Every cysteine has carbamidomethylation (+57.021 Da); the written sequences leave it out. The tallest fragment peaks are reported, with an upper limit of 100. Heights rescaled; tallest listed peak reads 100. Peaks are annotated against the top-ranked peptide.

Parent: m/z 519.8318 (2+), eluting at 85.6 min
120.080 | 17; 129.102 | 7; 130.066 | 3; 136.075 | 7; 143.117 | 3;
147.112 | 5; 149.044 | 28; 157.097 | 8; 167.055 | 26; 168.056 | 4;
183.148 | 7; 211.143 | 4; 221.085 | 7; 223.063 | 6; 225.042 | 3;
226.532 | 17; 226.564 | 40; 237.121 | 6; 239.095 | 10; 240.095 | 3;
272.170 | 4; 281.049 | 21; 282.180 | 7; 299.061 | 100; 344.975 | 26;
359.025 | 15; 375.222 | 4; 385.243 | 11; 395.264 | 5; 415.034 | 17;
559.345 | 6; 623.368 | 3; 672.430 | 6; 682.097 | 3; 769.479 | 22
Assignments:
mz,ion
147.112,y1
375.222,y3
559.345,y5
672.430,y6
769.479,y7
385.243,y7²⁺
157.097,b2
129.102,a2
Plausible peptides:
1. VGLPLAILDK	highly likely, 90%
Mods: none
Chemical formula: C49H87N11O13
Theoretical neutral mass: 1037.6485 Da
Share of listed intensity explained: 15%
Bond coverage: 6 of 9
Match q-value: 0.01
Protein: Ribose-phosphate pyrophosphokinase (prs, A0ABX5QQ29)
Residues: 189-198
Taxon: Fervidobacterium changbaicum
Observed mass: 1037.649 Da

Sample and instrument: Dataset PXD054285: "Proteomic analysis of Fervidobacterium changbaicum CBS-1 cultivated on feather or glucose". The sample was taken from Fervidobacterium changbaicum. Sample conditions: strain: CBS-1; genome: CP026721. Protease for the digest: trypsin. Tandem mass spectra were obtained on Orbitrap Exploris 480.